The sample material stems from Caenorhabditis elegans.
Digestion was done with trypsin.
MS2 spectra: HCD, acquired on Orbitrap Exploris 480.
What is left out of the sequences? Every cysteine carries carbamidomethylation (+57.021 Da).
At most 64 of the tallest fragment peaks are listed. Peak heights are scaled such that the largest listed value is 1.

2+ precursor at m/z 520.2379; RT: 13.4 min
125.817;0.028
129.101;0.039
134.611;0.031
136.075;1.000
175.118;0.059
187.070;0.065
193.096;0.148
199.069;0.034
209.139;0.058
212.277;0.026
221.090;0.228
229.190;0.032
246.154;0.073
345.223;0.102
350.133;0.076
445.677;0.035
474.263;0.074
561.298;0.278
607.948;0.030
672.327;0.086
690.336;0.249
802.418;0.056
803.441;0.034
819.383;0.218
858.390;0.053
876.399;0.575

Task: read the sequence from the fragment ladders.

From precursor m/z 520.2379 and charge 2+, the neutral mass comes to 1038.461 Da.

y-ion series, C-terminus onward, starting at 19.018 (water plus a proton):
y1 175.118: +156.100 = R
y2 246.154: +71.036 = A
y3 345.223: +99.069 = V
y4 474.263: +129.040 = E
y5 561.298: +87.035 = S
y6 690.336: +129.038 = E
y7 819.383: +129.047 = E
y8 876.399: +57.016 = G
What is left from the last y ion to MH+: 163.07 = Y

The b ions, taken from the N-terminus, build up from a proton (1.007):
b2 221.090: +220.083 = a gap consistent with G + Y
b3 350.133: +129.043 = E

The peptide matched here is YGEESEVAR; its mass is calculated as 1038.462 Da.

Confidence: secure
Peaks accounted for: 136.075 (Imm-Y); 175.118 (y_1); 187.070 (int GE); 193.096 (a_2); 221.090 (b_2); 246.154 (y_2); 345.223 (y_3); 350.133 (b_3); 474.263 (y_4); 561.298 (y_5); 672.327 (y_6-H2O); 690.336 (y_6); 819.383 (y_7); 858.390 (y_8-H2O); 876.399 (y_8)